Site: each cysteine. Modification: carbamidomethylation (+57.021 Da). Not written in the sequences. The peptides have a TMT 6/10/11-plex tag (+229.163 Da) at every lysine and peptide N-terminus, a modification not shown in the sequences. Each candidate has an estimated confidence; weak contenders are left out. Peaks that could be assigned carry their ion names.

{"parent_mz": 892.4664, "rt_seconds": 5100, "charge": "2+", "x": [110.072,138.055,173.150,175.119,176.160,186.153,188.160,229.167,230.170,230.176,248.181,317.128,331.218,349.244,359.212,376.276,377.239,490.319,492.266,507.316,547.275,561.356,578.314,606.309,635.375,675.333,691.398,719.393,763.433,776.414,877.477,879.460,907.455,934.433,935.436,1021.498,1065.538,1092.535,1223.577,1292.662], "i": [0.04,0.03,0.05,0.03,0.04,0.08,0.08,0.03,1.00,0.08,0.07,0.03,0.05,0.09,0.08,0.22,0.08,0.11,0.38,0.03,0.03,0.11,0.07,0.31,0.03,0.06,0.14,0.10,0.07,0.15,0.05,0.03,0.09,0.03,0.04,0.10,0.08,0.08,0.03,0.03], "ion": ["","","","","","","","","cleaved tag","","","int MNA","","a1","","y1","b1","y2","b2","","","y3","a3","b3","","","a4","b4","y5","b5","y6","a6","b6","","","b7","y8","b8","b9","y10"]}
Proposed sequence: FDNIGMNAMANK
Posterior probability: 0.99
Alternatives: n/a
PTMs: only the fixed ones; Theoretical neutral mass: 1782.9163 Da; Error: +1.1 ppm; Matched intensity: 79%; Bond coverage: 11 of 11; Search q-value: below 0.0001; Observed mass: 1782.918 Da; Order not shown by the fragments: none

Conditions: The sample material stems from Homo sapiens. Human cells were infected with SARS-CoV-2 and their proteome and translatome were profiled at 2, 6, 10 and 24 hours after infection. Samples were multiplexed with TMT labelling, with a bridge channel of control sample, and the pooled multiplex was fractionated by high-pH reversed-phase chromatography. Sample details: run type: fraction series; material: cells; fraction: 6. Protein cleavage by trypsin. Instrument: Q Exactive HF (fragmentation by HCD).